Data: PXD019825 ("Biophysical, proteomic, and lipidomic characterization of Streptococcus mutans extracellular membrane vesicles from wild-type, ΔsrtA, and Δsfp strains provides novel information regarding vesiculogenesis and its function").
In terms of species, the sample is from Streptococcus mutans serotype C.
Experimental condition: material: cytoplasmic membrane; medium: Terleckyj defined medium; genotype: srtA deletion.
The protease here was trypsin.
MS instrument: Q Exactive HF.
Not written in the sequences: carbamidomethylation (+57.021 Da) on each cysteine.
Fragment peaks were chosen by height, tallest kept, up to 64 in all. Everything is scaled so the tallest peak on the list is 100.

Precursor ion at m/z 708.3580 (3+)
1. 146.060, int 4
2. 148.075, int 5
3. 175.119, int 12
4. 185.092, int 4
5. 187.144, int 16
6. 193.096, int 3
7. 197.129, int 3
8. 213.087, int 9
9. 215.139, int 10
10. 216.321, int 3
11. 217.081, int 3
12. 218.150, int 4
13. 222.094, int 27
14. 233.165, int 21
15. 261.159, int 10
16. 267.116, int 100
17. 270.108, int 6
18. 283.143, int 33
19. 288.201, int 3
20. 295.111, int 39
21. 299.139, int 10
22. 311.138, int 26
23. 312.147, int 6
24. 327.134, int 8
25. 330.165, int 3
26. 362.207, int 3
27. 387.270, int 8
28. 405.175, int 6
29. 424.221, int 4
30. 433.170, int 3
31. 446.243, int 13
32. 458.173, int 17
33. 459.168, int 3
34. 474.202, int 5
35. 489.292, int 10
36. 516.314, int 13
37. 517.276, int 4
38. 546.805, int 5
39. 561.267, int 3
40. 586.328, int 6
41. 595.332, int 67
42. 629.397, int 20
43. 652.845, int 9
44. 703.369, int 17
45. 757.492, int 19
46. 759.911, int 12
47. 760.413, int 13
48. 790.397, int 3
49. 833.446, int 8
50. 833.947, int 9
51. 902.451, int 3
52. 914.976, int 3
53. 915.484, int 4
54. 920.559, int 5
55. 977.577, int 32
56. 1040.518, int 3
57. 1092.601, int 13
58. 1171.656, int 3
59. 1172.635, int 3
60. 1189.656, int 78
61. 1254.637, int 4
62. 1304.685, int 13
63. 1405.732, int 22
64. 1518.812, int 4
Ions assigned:
mz,ion
175.12,y1 +R
288.20,y2 +I
387.27,y3 +V
516.31,y4 +E
629.40,y5 +I
757.49,y6 +K
920.56,y7 +Y
977.58,y8 +G
489.29,y8++
1092.60,y9 +D
546.81,y9++
1189.66,y10 +P
595.33,y10++
1304.69,y11 +D
652.85,y11++
1405.73,y12 +T
703.37,y12++
1518.81,y13 +I
759.91,y13++
833.45,y14++ +F
914.98,y15++ +Y
295.11,b2 +MY
458.17,b3 +Y
1171.66,y10-H2O
1172.64,y10-NH3
586.33,y10-H2O++
267.12,a2
185.09,int(DP-CO)
187.14,int(IT-CO)
197.13,int(IT-H2O)
213.09,int(DP)
215.14,int(IT)
217.08,int(TD)
233.17,int(FI-CO)
261.16,int(FI)
270.11,int(PDG)
283.14,int(YF-CO)
299.14,int(YY-CO)
311.14,int(YF)
327.13,int(YY)
330.17,int(ITD)
362.21,int(FIT)
424.22,int(YFI)
433.17,int(PDGY)
474.20,int(YYF)
561.27,int(PDGYK)
760.41,y13++ isotope
833.95,y14++ isotope
915.48,y15++ isotope
Candidate peptides:
#1 MYYFITDPDGYKIEVIR, 99%
Modifications: none
Monoisotopic mass: 2122.0445 Da
Mass error: +3.6 ppm
Explained intensity: 89%
Backbone bonds with an ion: 15 of 16
Protein: Aldoketomutase (gloA, A0AAX1K3I3)
Location: 107-123
Precursor neutral mass: 2122.052 Da
Residues whose order the peaks leave open: M1-Y2